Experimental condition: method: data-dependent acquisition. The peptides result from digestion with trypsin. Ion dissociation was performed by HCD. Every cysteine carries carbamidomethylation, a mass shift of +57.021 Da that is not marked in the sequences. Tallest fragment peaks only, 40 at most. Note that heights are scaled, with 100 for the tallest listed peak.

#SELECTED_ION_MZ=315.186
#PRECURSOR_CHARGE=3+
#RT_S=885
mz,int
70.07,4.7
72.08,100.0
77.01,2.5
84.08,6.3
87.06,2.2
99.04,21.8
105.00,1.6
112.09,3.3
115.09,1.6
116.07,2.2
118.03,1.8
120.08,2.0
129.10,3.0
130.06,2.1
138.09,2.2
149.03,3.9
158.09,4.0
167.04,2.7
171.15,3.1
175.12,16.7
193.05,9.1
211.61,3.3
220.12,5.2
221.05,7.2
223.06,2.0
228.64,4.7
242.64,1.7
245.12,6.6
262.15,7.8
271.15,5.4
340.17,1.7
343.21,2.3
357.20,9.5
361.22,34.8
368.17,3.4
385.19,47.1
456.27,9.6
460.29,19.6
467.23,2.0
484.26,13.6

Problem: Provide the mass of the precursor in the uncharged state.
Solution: 942.536 Da; that is (m/z − 1.00728) times 3.

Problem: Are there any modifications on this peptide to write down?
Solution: Modifications to report: none.

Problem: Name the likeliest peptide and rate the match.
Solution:
1) RNNVVVSR	firm

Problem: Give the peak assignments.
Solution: [(72.08, "imm V"), (87.06, "imm N"), (112.09, "imm R-NH3"), (158.09, "y1-NH3"), (175.12, "y1"), (242.64, "b4++"), (245.12, "y2-NH3"), (262.15, "y2"), (271.15, "b2"), (343.21, "y3-H2O"), (357.20, "a3"), (361.22, "y3"), (368.17, "b3-NH3"), (385.19, "b3"), (456.27, "a4"), (460.29, "y4"), (467.23, "b4-NH3"), (484.26, "b4")]

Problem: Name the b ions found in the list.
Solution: b2, b3 and b4.